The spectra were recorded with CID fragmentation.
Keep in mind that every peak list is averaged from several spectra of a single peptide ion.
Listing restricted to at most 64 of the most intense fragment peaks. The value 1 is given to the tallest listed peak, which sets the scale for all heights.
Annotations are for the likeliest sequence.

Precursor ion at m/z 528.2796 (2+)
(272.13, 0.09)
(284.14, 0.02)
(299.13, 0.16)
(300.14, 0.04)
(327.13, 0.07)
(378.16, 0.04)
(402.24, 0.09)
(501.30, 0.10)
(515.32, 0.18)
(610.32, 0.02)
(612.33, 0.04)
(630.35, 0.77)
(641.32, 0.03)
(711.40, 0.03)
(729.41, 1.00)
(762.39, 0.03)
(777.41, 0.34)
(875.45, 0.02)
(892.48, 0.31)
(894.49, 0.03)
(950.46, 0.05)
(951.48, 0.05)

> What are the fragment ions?
272.13 y(2)-NH3
299.13 a(2)
300.14 a(2) isotope
327.13 b(2)
378.16 int YVD
402.24 y(3)
515.32 y(4)
612.33 y(5)-H2O
630.35 y(5)
711.40 y(6)-H2O
729.41 y(6)
875.45 y(7)-NH3
892.48 y(7)

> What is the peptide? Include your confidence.
1) YYVDLLNR (prob. 99%)

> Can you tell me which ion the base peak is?
At m/z 729.41: y(6), corresponding to the last 6 residues (VDLLNR), charge 1+.

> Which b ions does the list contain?
b2.